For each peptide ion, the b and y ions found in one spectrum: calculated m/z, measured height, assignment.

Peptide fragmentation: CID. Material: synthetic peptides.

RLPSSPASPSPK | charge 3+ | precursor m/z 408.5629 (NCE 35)
857.436(1) [y9]
796.431(3) [b8]
770.404(1) [y8]
709.399(23) [b7]
683.372(103) [y7]
638.362(1) [b6]
586.320(77) [y6]
541.309(601) [b5]
534.290(4) [y11²⁺]
515.282(165) [y5]
490.762(14) [b10²⁺]
477.748(7) [y10²⁺]
454.277(46) [b4]
447.246(5) [b9²⁺]
429.222(31) [y9²⁺]
428.250(93) [y4]
398.719(122) [b8²⁺]
385.706(50) [y8²⁺]
367.245(3) [b3]
355.203(177) [b7²⁺]
342.190(1000) [y7²⁺]
331.198(8) [y3]
319.685(90) [b6²⁺]
293.663(1) [y6²⁺]
271.158(27) [b5²⁺]
270.192(9) [b2]
258.145(38) [y5²⁺]
244.166(3) [y2]
227.642(3) [b4²⁺]
214.629(11) [y4²⁺]
184.126(3) [b3²⁺]
166.102(1) [y3²⁺]
147.113(5) [y1]

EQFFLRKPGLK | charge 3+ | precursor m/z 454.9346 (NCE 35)
949.525(1) [b7]
811.551(1) [y7]
665.329(85) [b5]
608.846(247) [b10²⁺]
553.348(1000) [y9²⁺]
552.303(85) [b9²⁺]
552.245(85) [b4]
542.366(12) [y5]
523.793(13) [b8²⁺]
479.813(556) [y8²⁺]
475.266(2) [b7²⁺]
414.271(107) [y4]
411.219(21) [b6²⁺]
406.279(327) [y7²⁺]
405.177(10) [b3]
349.737(93) [y6²⁺]
317.218(6) [y3]
271.687(6) [y5²⁺]
260.197(4) [y2]
258.108(29) [b2]
207.639(20) [y4²⁺]
159.113(2) [y3²⁺]
147.113(32) [y1]

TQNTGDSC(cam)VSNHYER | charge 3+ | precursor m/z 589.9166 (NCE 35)
1164.459(3) [b11]
1151.490(3) [y9]
1064.458(2) [y8]
1050.416(2) [b10]
963.384(6) [b9]
904.427(5) [y7]
864.315(2) [b8]
805.359(16) [y6]
797.315(12) [b14²⁺]
769.818(1000) [y13²⁺]
732.794(5) [b13²⁺]
718.327(22) [y5]
712.797(161) [y12²⁺]
704.285(17) [b7]
662.273(148) [y11²⁺]
651.262(2) [b12²⁺]
633.762(24) [y10²⁺]
617.253(7) [b6]
604.284(7) [y4]
576.249(74) [y9²⁺]
532.733(21) [y8²⁺]
502.226(4) [b5]
467.225(30) [y3]
452.717(4) [y7²⁺]
445.204(20) [b4]
403.183(10) [y6²⁺]
359.667(3) [y5²⁺]
344.156(13) [b3]
304.162(4) [y2]
302.646(1) [y4²⁺]
234.116(2) [y3²⁺]
230.114(117) [b2]
175.119(6) [y1]

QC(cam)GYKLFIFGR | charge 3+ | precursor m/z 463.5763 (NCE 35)
1043.604(1) [y8]
1010.513(1) [b8]
897.429(6) [b7]
880.540(362) [y7]
752.445(50) [y6]
750.360(8) [b6]
639.361(460) [y5]
637.276(37) [b5]
630.832(60) [y10²⁺]
607.805(5) [b10²⁺]
579.294(12) [b9²⁺]
550.816(376) [y9²⁺]
522.305(38) [y8²⁺]
509.181(21) [b4]
505.760(25) [b8²⁺]
492.293(971) [y4]
449.218(67) [b7²⁺]
440.774(417) [y7²⁺]
379.209(1000) [y3]
376.726(117) [y6²⁺]
375.684(25) [b6²⁺]
346.118(2) [b3]
320.184(86) [y5²⁺]
319.142(5) [b5²⁺]
289.096(46) [b2]
246.650(124) [y4²⁺]
232.140(153) [y2]
190.108(48) [y3²⁺]
175.119(12) [y1]

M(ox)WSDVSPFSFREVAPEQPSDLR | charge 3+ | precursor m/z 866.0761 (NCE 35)
1881.848(2) [b16]
1655.752(38) [b14]
1584.715(30) [b13]
1485.647(10) [b12]
1396.718(4) [y12]
1356.604(8) [b11]
1240.617(24) [y11]
1225.093(105) [y21²⁺]
1200.503(33) [b10]
1155.013(57) [b20²⁺]
1132.053(1000) [y20²⁺]
1111.574(46) [y10]
1097.499(46) [b19²⁺]
1088.537(419) [y19²⁺]
1053.435(15) [b9]
1031.024(281) [y18²⁺]
1012.506(145) [y9]
1005.457(76) [b17²⁺]
981.489(788) [y17²⁺]
966.403(42) [b8]
941.469(279) [y8]
941.427(279) [b16²⁺]
937.973(472) [y16²⁺]
889.447(43) [y15²⁺]
876.906(16) [b15²⁺]
844.416(370) [y7]
828.380(233) [b14²⁺]
819.334(82) [b7]
815.913(90) [y14²⁺]
792.861(96) [b13²⁺]
772.397(107) [y13²⁺]
743.327(83) [b12²⁺]
722.281(85) [b6]
715.373(64) [y6]
698.863(62) [y12²⁺]
635.249(94) [b5]
587.315(86) [y5]
556.291(27) [y10²⁺]
536.181(55) [b4]
506.757(34) [y9²⁺]
490.262(15) [y4]
471.238(59) [y8²⁺]
421.154(27) [b3]
403.230(14) [y3]
358.190(10) [y6²⁺]
334.122(74) [b2]
294.161(7) [y5²⁺]
288.203(73) [y2]

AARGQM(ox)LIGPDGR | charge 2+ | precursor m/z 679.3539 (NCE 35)
1183.589(30) [b12]
1126.567(1000) [b11]
1059.525(70) [y10]
1011.540(10) [b10]
1002.504(8) [y9]
914.488(46) [b9]
874.445(27) [y8]
857.466(160) [b8]
744.382(35) [b7]
727.410(59) [y7]
631.298(37) [b6]
614.326(76) [y6]
608.317(25) [y11²⁺]
563.787(41) [b11²⁺]
530.266(9) [y10²⁺]
506.274(10) [b10²⁺]
501.242(156) [y5]
484.263(86) [b5]
457.747(9) [b9²⁺]
444.220(40) [y4]
429.237(6) [b8²⁺]
364.208(5) [y7²⁺]
356.204(6) [b4]
347.167(4) [y3]
316.153(8) [b6²⁺]
307.666(4) [y6²⁺]
299.183(36) [b3]
232.140(575) [y2]

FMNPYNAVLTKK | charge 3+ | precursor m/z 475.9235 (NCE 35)
1151.555(1) [b10]
1050.508(1) [b9]
1033.604(1) [y9]
937.424(3) [b8]
936.551(1) [y8]
838.355(21) [b7]
773.488(14) [y7]
767.318(15) [b6]
659.445(18) [y6]
653.275(19) [b5]
640.329(125) [b11²⁺]
639.847(131) [y11²⁺]
588.408(29) [y5]
574.327(1000) [y10²⁺]
517.306(192) [y9²⁺]
490.212(22) [b4]
489.340(51) [y4]
468.779(21) [y8²⁺]
393.159(67) [b3]
387.248(17) [y7²⁺]
376.255(36) [y3]
330.226(14) [y6²⁺]
294.708(9) [y5²⁺]
279.116(91) [b2]
275.208(10) [y2]
245.173(14) [y4²⁺]
147.113(11) [y1]

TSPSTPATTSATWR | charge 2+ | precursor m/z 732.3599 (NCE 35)
1362.665(1) [y13]
1289.601(7) [b13]
1275.633(20) [y12]
1178.580(13) [y11]
1103.521(5) [b12]
1091.548(31) [y10]
1002.474(17) [b11]
990.500(380) [y9]
931.437(7) [b10]
893.448(14) [y8]
844.405(41) [b9]
822.410(22) [y7]
743.357(5) [b8]
721.363(25) [y6]
681.836(23) [y13²⁺]
642.309(21) [b7]
638.320(1000) [y12²⁺]
620.315(102) [y5]
571.272(9) [b6]
546.278(7) [y10²⁺]
533.283(13) [y4]
474.219(31) [b5]
462.246(20) [y3]
447.227(5) [y8²⁺]
373.172(9) [b4]
361.198(14) [y2]
286.140(11) [b3]